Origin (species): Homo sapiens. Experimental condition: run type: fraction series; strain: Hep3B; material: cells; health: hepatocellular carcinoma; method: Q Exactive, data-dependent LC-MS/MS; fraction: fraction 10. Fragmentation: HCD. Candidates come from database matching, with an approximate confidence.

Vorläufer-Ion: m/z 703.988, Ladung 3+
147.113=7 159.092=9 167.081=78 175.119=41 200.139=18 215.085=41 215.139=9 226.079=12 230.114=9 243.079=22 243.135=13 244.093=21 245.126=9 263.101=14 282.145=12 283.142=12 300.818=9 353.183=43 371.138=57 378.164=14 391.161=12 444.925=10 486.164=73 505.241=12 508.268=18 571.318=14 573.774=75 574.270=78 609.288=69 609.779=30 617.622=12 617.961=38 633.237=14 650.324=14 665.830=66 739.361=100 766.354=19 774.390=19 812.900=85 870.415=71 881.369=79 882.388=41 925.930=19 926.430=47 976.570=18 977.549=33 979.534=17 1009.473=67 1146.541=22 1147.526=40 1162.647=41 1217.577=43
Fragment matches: 175.119 [y1 +R], 508.268 [y3 +WF], 766.354 [y5 +EE], 881.369 [y6 +D], 1009.473 [y7 +K], 505.241 [y7^2], 1146.541 [y8 +H], 573.774 [y8^2], 1217.577 [y9 +A], 609.288 [y9^2], 665.830 [y10^2 +L], 739.361 [y11^2 +F], 812.900 [y12^2 +F], 870.415 [y13^2 +D], 243.079 [b2 +(-17.03)-QM], 371.138 [b3 +Q], 486.164 [b4 +D], 633.237 [b5 +F], 925.930 [y14-NH3^2], 215.085 [a2], 244.093 [internal QD], 263.101 [internal DF], 391.161 [internal QDF], 159.092 [immonium W]
What it could be:
1. (-17.03)-QMQDFFLAHKDEEWFR - 0.99
Bonds covered: 12 of 15; Organism: Homo sapiens; Order taken from the database: Q1-M2, W14-F15